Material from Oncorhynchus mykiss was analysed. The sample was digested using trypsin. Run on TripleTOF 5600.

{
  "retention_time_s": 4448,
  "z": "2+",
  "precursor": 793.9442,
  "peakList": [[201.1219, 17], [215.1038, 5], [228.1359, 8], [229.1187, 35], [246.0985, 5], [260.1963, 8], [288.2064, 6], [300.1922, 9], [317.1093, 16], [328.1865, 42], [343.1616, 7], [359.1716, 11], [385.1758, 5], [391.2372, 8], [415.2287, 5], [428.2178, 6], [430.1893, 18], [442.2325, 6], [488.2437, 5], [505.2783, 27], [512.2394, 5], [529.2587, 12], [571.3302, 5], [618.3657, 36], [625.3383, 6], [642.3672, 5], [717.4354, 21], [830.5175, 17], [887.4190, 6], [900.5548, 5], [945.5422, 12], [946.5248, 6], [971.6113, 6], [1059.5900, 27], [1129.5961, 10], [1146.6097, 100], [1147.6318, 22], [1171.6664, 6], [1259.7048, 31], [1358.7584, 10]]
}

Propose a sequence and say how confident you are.
LDVLSNDLVINMIK, confident, 99%

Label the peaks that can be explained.
260.1963: y2; 391.2372: y3; 505.2783: y4; 618.3657: y5; 717.4354: y6; 830.5175: y7; 945.5422: y8; 1059.5900: y9; 1146.6097: y10; 1259.7048: y11; 1358.7584: y12; 229.1187: b2; 328.1865: b3; 1129.5961: y10-NH3; 201.1219: a2; 300.1922: a3; 215.1038: internal-DV; 228.1359: internal-IN; 317.1093: internal-SND; 343.1616: internal-NDL; 359.1716: internal-INM; 442.2325: internal-NDLV

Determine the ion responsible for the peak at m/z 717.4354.
The ion y6 accounts for m/z 717.4354: the last 6 residues (VINMIK), charge 1+.

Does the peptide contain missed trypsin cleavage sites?
No, none.

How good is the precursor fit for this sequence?
A theoretical m/z of 793.9447 puts the error at -0.7 ppm.